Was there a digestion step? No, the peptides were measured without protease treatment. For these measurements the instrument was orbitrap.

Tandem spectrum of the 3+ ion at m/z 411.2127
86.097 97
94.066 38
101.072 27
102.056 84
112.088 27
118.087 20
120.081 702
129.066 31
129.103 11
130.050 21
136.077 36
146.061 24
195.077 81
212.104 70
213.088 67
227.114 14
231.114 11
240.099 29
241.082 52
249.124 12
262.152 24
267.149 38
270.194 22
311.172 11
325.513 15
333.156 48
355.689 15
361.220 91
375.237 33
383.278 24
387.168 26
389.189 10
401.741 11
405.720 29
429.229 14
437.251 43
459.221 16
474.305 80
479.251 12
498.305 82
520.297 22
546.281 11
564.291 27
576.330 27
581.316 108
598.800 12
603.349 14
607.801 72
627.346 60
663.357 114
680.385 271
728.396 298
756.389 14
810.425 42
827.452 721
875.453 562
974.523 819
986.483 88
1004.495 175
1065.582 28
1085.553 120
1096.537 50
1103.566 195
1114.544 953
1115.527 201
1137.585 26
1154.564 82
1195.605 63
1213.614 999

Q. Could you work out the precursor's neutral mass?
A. Taking the proton mass 1.00728 off the m/z and then multiplying by 3 gives 1230.616 Da.

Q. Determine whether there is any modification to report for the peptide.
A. Modifications to report: none.

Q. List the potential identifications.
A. QEFFSRYRV (99%)

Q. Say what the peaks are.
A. 101.072 = a1, 102.056 = imm(E), 112.088 = imm(R-NH3), 118.087 = y1, 120.081 = imm(F), 136.077 = imm(Y), 240.099 = b2-H2O, 241.082 = b2-NH3, 325.513 = y7+++, 387.168 = b3-H2O, 389.189 = b6-H2O++, 405.720 = y6-NH3++, 437.251 = y3, 479.251 = y7-NH3++, 576.330 = y4-NH3, 663.357 = y5-NH3, 680.385 = y5, 810.425 = y6-NH3, 827.452 = y6, 974.523 = y7, 1085.553 = y8-H2O, 1096.537 = b8-H2O, 1103.566 = y8, 1114.544 = b8
Probably co-isolated: RLLDEEISRV, charge 3, m/z 410.57; its peaks: 270.194 = b2, 361.220 = y3, 383.278 = b3, 474.305 = y4, 498.305 = b4, 603.349 = y5, 627.346 = b5, 756.389 = b6